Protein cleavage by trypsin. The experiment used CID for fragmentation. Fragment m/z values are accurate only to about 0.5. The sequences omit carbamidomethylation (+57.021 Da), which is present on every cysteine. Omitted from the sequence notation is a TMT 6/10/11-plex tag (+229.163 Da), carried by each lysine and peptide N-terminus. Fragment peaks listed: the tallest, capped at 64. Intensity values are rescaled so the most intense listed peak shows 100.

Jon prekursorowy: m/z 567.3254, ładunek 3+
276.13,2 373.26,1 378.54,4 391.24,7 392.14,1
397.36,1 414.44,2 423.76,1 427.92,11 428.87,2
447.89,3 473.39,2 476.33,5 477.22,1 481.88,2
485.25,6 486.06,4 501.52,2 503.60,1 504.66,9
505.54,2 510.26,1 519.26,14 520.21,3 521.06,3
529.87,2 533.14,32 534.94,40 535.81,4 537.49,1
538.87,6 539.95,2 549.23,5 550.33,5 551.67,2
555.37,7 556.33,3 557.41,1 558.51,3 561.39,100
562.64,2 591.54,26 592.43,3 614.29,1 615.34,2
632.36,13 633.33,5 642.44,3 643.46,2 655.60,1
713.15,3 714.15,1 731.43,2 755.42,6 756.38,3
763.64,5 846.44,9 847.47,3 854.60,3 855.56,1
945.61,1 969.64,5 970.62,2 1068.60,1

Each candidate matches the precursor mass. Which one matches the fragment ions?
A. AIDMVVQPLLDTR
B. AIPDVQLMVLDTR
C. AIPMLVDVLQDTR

Pick C, AIPMLVDVLQDTR.

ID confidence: confident
Fragment annotation: parent-H2O+++ 561.39, b8++ 534.94, b9++ 591.54, y4 519.26, y5 632.36, b6++ 427.92, y7 846.44, y3 391.24, b5 755.42, b7-H2O++ 476.33, b12++ 763.64, y5 iso1 633.33, b7 969.64, y4 iso1 520.21, b4 642.44, y7 iso1 847.47, b5 iso1 756.38, b6 854.60, y6 731.43, y8++ 473.39, y2 276.13, b7 iso1 970.62, b4 iso1 643.46, b8 1068.60, b6 iso1 855.56, y3 iso1 392.14